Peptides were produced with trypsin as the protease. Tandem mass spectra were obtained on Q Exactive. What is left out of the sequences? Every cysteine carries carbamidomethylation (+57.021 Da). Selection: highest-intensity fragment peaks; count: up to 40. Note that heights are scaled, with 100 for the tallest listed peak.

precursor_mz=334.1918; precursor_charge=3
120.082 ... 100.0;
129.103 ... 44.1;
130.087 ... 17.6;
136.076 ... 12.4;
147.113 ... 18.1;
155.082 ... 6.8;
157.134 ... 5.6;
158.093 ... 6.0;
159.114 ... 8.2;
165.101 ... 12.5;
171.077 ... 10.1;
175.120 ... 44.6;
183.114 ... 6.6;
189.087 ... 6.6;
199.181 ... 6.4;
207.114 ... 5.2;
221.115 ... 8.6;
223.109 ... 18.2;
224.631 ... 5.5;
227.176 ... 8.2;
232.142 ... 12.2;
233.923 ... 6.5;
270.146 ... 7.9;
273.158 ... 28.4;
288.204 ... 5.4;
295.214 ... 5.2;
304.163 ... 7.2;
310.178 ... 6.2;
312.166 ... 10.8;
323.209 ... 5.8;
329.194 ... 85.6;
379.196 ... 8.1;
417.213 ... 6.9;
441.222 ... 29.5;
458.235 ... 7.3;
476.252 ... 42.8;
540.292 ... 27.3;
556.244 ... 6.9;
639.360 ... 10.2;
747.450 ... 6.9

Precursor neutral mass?
That works out to 999.554 Da: (m/z − 1.00728) × 3.

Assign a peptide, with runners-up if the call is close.
SYKPPVPGR [confident]

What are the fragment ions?
136.076: imm Y, 158.093: y1-NH3, 165.101: y3^2+, 175.120: y1, 223.109: a2, 232.142: y2, 312.166: y3-NH3, 323.209: int KPP, 329.194: y3, 379.196: b3, 476.252: b4

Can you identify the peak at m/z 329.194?
At m/z 329.194 the ion is y3, which denotes the last 3 residues (PGR), charge 1+.